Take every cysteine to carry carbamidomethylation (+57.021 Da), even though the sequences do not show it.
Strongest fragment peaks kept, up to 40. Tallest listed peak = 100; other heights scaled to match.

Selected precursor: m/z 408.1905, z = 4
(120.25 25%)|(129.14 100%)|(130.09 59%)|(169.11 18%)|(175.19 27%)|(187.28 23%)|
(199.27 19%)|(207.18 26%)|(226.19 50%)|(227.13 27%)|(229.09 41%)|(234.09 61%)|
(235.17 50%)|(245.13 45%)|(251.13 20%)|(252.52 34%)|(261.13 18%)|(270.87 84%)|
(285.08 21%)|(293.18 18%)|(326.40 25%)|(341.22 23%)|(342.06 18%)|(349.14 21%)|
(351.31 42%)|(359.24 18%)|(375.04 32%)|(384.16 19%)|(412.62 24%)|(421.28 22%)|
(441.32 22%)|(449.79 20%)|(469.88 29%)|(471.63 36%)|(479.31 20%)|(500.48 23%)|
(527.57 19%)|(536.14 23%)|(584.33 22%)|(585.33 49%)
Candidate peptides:
1. KSVPHFSDEDKDPE [90%]
Modifications: none
Chemical formula: C70H104N18O27
Calculated monoisotopic mass: 1628.7318 Da
Mass error: +0.7 ppm
Intensity explained: 7%
Bonds covered: 2 of 13
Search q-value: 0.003
Source protein: Neuroendocrine protein 7B2 (SCG5, P05408)
Order taken from the database: K1-D8, E9-D12, P13-E14
Fragment assignments:
(120.25 25%) = immonium F|(129.14 100%) = none|(130.09 59%) = none|(169.11 18%) = none|(175.19 27%) = none|(187.28 23%) = none|
(199.27 19%) = none|(207.18 26%) = none|(226.19 50%) = none|(227.13 27%) = none|(229.09 41%) = none|(234.09 61%) = none|
(235.17 50%) = none|(245.13 45%) = y2|(251.13 20%) = none|(252.52 34%) = none|(261.13 18%) = none|(270.87 84%) = none|
(285.08 21%) = none|(293.18 18%) = none|(326.40 25%) = none|(341.22 23%) = none|(342.06 18%) = none|(349.14 21%) = none|
(351.31 42%) = none|(359.24 18%) = none|(375.04 32%) = none|(384.16 19%) = none|(412.62 24%) = none|(421.28 22%) = none|
(441.32 22%) = none|(449.79 20%) = b8++|(469.88 29%) = none|(471.63 36%) = none|(479.31 20%) = none|(500.48 23%) = none|
(527.57 19%) = none|(536.14 23%) = none|(584.33 22%) = none|(585.33 49%) = none

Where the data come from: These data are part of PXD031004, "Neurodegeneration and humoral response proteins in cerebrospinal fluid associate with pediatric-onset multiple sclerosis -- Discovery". The material is from Homo sapiens. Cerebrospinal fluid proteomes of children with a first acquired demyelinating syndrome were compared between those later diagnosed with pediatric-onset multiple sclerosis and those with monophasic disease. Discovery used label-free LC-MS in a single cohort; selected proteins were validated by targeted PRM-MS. Conditions of this sample: material: cerebrospinal fluid; time: first demyelinating attack. The proteins had been digested by trypsin. MS/MS acquired on Orbitrap Fusion. Expect fragment mass errors of up to 0.5 m/z.